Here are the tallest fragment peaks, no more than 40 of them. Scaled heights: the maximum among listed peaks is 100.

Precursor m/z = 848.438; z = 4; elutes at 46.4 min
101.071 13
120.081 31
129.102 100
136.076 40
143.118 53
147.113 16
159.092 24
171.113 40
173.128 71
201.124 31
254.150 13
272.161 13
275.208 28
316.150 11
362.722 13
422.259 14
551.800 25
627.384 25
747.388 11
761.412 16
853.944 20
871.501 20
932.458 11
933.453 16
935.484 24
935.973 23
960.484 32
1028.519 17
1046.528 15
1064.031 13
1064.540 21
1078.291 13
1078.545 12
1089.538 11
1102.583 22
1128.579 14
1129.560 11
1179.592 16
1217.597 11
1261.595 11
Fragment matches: {"y1-H2O": 129.102, "a2": 173.128, "Imm-Y": 136.076, "y9": 960.484, "Imm-F": 120.081, "b2": 201.124, "b6": 627.384, "y16++": 935.484, "Imm-W": 159.092, "y18++ isotope": 1064.540, "b8": 871.501, "y15++": 853.944, "y17++": 1028.519, "y1": 147.113, "Imm-Q": 101.071, "y18++": 1064.031, "b7++": 362.722, "y10": 1089.538, "y11": 1217.597}
Potential peptides: {"TVLKANPFYTEAWYTLFKQEPQDLMGATK": "90%"}
PTMs: none
Monoisotopic mass: 3389.7006 Da
Intensity explained: 58%
Backbone bonds with an ion: 12 of 28
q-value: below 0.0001
Protein: Uncharacterized protein (Amuc_2112, B2UPP3)
Position in protein: 704-732
Organism: Akkermansia muciniphila
Observed mass: 3389.723 Da
Residues whose order the peaks leave open: T1-V2, L3-N6, Y9-E11, T15-K18, P21-T28

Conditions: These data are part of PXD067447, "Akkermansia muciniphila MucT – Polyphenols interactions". Sample origin: Akkermansia muciniphila ATCC BAA-835. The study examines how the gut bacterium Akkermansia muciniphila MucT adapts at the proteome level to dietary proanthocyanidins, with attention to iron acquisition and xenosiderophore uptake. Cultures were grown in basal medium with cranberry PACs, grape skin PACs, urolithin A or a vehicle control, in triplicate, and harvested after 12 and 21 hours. The sample: strain: MucT (ATCC BAA-835); material: cells; medium: basal medium; treatment: vehicle control; time: 21 h. Digestion was done with trypsin. Spectra were recorded on Orbitrap Exploris 480 using HCD fragmentation.